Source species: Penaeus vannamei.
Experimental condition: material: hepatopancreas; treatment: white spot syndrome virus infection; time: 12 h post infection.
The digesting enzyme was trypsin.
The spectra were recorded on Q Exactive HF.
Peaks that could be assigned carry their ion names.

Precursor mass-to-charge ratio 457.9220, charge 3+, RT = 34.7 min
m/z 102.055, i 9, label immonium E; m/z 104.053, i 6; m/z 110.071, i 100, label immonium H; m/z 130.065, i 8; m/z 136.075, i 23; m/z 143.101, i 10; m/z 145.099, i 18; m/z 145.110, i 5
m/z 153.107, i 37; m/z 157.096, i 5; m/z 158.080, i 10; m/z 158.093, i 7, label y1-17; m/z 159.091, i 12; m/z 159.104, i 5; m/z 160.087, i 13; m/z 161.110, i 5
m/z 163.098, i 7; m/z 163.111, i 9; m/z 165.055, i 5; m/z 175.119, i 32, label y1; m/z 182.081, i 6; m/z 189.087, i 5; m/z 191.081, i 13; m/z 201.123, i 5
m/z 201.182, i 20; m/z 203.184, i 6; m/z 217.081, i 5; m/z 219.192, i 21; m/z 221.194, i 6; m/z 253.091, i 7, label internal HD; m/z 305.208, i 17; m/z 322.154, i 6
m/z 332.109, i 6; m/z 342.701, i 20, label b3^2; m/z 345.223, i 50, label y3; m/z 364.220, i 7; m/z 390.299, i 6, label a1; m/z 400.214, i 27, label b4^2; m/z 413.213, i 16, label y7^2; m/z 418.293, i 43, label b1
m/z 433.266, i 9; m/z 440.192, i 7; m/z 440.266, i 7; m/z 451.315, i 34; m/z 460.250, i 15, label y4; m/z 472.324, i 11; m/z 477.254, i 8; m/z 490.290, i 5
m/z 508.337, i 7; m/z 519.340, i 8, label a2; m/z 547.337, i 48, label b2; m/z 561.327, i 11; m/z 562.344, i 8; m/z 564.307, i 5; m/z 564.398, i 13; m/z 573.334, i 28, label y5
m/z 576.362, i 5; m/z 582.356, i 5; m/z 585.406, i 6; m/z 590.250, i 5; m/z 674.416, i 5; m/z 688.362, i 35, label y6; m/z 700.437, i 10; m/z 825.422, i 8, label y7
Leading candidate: [iTRAQ8plex]-LEHDLDGLR
Confidence: 50%
Lower-ranked matches: [iTRAQ8plex]-LEHDIDGLR (50%)
The sequence fits with Ile and with Leu.
Neutral mass: 1370.744 Da